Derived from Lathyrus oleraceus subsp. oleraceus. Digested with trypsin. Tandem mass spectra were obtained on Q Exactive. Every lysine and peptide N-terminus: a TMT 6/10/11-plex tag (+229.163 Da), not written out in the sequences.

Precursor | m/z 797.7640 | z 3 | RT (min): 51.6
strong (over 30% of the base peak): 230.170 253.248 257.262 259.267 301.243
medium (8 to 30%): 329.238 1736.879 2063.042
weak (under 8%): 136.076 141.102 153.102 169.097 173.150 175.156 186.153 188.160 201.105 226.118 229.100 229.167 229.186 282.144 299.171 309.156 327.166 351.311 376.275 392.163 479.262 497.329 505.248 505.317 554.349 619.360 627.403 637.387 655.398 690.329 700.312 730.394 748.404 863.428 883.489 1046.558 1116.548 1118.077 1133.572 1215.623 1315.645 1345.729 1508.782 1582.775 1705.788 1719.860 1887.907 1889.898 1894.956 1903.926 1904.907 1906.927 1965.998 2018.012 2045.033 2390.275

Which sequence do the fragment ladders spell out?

Precursor m/z = 797.7640, charge = 3+, neutral mass = 2390.270 Da.

y ladder as read from the C-terminus, with water plus a proton (19.018) as the base:
y1 376.275: +357.257 = K(+229.16)
y2 505.317: +129.042 = E
y3 619.360: +114.043 = N
y4 748.404: +129.044 = E
y5 863.428: +115.024 = D
y7 1133.572: +270.144 = a gap, perhaps N + R
y9 1345.729: +212.157 = a gap, perhaps L/I + V
y10 1508.782: +163.053 = Y
y12 1736.879: +228.097 = a gap, perhaps D + L/I, or E + V, or M + P, or N + N
y14 1894.956: +158.077 = a gap, perhaps A + S, or G + T
y15 1965.998: +71.042 = A
y16 2063.042: +97.044 = P
MH+ exceeds the last y ion by 328.24, corresponding to V with the terminal +229.16

b ions in order from the N-terminus, measured from a proton (1.007):
b1 329.238: +328.231 = V with the terminal +229.16
b3 497.329: +168.091 = a gap, perhaps A + P
b4 554.349: +57.020 = G
b5 655.398: +101.049 = T
b7 883.489: +228.091 = a gap, perhaps M + P, or N + N
b8 1046.558: +163.069 = Y

So far the sequence reads VPAGT[gap 228.091]Y[gap 212.157][gap 270.144]DENEK, with masses in place of the unread parts.

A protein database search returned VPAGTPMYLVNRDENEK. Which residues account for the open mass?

228.091: PM, 228.093 by calculation
212.157: LV, 212.152 by calculation
270.144: NR, 270.144 by calculation
The whole peptide comes to 2390.267 Da, against 2390.270 measured.

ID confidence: 0.99
Peak annotations: 136.076 Imm-Y, 226.118 int PAG, 230.170 cleaved tag, 301.243 a1, 327.166 int PAGT, 329.238 b1, 376.275 y1, 392.163 int PMY, 497.329 b3, 505.248 int PMYL, 505.317 y2, 554.349 b4, 619.360 y3, 627.403 a5, 637.387 b5-H2O, 655.398 b5, 730.394 y4-H2O, 748.404 y4, 863.428 y5, 883.489 b7, 1046.558 b8, 1116.548 y7-NH3, 1133.572 y7, 1215.623 y8-NH3, 1345.729 y9, 1508.782 y10, 1719.860 y12-NH3, 1736.879 y12, 1894.956 y14, 1965.998 y15, 2045.033 y16-H2O, 2063.042 y16